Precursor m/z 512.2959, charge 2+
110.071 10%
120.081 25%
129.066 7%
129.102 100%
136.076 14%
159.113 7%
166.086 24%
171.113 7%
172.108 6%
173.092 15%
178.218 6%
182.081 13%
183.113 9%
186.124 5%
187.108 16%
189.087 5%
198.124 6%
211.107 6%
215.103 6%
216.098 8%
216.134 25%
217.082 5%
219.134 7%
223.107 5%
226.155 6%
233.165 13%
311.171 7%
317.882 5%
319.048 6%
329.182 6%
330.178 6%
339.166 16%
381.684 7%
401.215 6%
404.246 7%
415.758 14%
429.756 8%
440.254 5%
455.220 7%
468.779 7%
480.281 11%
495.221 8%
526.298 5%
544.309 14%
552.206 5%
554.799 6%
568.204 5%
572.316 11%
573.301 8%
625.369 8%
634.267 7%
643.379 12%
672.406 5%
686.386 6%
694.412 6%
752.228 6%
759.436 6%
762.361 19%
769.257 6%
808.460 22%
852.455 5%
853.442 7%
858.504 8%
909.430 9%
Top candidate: SKNTLKSVF [99%]
Calculated monoisotopic mass: 1022.5760 Da | Precursor error: +1.2 ppm | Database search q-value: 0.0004 | Neutral mass: 1022.577 Da
Explained peaks:
120.081: imm. F
216.134: b2
166.086: y1
808.460: y7
544.309: b5
480.281: y4
429.756: b8 2+
858.504: b8
468.779: y8 2+
311.171: NTL-H2O internal
694.412: y6
759.436: b7
329.182: NTL internal
330.178: b3
198.124: b2-H2O
526.298: b5-H2O
672.406: b6

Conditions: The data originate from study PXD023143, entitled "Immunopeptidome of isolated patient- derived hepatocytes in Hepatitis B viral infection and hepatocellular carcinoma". Sample species: Homo sapiens. The peptides were measured without protease digestion. Fragmentation by HCD; spectra measured on Orbitrap Fusion Lumos.